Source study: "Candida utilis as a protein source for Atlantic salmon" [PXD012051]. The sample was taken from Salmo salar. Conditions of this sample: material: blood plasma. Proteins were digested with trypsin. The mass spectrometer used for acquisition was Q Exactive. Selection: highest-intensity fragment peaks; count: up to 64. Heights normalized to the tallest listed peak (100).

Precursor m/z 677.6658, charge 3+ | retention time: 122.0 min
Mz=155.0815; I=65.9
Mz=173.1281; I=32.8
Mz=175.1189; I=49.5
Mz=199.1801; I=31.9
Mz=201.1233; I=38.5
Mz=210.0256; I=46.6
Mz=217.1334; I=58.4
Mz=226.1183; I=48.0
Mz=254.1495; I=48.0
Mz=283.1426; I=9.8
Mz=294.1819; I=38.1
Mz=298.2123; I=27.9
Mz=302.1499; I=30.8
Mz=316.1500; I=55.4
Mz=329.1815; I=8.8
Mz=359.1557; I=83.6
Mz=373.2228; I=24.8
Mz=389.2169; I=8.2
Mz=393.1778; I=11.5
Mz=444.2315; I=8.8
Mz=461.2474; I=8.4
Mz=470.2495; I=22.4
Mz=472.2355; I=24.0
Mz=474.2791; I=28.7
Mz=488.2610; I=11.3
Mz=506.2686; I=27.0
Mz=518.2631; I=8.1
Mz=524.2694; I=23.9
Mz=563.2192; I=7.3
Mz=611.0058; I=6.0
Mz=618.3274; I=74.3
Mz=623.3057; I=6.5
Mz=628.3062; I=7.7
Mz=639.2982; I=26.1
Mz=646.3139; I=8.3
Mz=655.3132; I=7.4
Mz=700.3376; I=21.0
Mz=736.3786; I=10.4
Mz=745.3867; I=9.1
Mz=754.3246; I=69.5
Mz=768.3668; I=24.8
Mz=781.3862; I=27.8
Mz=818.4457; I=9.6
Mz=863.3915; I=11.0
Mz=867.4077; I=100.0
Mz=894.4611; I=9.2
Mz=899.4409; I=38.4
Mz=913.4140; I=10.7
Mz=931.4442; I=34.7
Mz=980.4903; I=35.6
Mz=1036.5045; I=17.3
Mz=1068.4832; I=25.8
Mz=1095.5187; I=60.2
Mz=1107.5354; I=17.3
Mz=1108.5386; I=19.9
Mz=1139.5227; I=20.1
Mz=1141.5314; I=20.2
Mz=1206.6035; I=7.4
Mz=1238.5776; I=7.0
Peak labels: 175.1189 -> y1; 217.1334 -> a2; 302.1499 -> b3; 488.2610 -> y3-H2O; 506.2686 -> y3; 623.3057 -> b11-H2O++; 768.3668 -> y5; 863.3915 -> b14-H2O++; 913.4140 -> y6-H2O; 931.4442 -> y6; 1068.4832 -> y7; 1139.5227 -> y8; 1238.5776 -> y9
Peptide matches:
1. FPGVYTQVAHYFDW(diox)IR (fair, 65%)